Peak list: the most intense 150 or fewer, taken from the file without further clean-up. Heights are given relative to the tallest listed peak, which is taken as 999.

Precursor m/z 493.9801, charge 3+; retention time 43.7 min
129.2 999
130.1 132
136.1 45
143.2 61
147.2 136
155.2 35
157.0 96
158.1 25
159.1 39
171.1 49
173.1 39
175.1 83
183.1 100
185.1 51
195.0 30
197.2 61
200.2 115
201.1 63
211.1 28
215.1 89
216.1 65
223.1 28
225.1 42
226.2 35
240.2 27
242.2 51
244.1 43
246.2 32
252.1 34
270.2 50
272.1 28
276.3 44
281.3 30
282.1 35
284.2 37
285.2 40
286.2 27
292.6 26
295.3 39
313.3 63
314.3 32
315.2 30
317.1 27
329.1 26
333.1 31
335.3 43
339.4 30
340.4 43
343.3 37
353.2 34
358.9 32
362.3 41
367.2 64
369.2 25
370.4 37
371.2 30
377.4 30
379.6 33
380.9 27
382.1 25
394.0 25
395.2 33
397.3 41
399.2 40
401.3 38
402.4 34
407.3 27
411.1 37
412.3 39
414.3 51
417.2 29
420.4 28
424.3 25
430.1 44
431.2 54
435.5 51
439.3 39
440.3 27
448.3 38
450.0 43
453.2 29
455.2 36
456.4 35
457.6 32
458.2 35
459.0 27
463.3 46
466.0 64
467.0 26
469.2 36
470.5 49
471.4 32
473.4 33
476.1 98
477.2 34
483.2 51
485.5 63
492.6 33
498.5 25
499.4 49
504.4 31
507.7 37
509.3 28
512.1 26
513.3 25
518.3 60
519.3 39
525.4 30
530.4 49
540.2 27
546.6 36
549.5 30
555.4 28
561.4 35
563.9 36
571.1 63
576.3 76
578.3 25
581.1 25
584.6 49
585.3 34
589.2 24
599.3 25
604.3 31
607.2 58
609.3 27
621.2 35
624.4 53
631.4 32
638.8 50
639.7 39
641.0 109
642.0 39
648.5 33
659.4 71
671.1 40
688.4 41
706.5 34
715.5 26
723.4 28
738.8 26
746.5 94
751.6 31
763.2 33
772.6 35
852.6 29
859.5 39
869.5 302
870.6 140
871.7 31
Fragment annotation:
129.2 → y(1)-H2O
147.2 → y(1)
157.0 → b(3) 2+
183.1 → b(2)-NH3
200.2 → b(2)
246.2 → y(2)
313.3 → b(3)
476.1 → b(9) 2+
641.0 → y(12) 2+
659.4 → y(6)
869.5 → y(8)
870.6 → y(8) iso1
Best match: AKLGLKPLEVNAVK, 99%
Molecular formula: C68H122N18O18 | Monoisotopic mass: 1478.9184 Da | Error: +0.0 ppm | Matched intensity: 30% | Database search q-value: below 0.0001 | Species: Mus musculus | Observed mass: 1478.918 Da | Stretches of unproven order: A1-K2, G4-K6, P7-L8, V10-A12

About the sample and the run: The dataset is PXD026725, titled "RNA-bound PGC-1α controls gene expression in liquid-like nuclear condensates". Taxon: Mus musculus. Digestion enzyme: trypsin. Fragment masses are of low resolution, good to about 0.5 m/z.